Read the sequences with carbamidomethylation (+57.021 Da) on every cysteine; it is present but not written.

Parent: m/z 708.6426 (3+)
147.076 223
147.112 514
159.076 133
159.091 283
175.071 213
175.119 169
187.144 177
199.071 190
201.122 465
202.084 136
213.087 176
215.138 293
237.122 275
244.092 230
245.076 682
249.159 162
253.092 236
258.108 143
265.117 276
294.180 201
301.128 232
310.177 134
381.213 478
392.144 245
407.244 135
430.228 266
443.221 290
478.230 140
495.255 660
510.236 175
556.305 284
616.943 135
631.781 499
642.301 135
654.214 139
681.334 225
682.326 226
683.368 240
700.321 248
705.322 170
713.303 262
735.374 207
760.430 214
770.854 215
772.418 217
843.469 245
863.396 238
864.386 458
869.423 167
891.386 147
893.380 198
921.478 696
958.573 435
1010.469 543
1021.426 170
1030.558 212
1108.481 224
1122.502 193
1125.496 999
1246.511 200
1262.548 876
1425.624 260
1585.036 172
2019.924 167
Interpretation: SSM(ox)TYLYHDSNQWNSFK (0.99)
Formula: C94H130N24O31S
Calculated mass: 2122.9055 Da
Precursor mass error: +0.2 ppm
Intensity explained: 38%
Bond coverage: 10 of 16
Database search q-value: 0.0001
Species: Mytilus edulis
Precursor neutral mass: 2122.906 Da
Residues whose order the peaks leave open: M3-L6, S10-Q12
What each peak is:
a2	147.08
y1	147.11
immonium W	159.09
b2	175.07
b3-CH4SO	258.11
y2	294.18
y3	381.21
y4-NH3	478.23
y4	495.26
y10²⁺	631.78
y5	681.33
y11²⁺	713.30
y8	1010.47
y9-NH3	1108.48
y9	1125.50
y10	1262.55
y11	1425.62

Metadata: The origin of the sample is Mytilus edulis. Sample conditions: material: digestive gland mitochondria; extract: phosphoprotein enrichment; treatment: normoxic control. Proteolysis was carried out with trypsin. For these measurements the instrument was Q Exactive.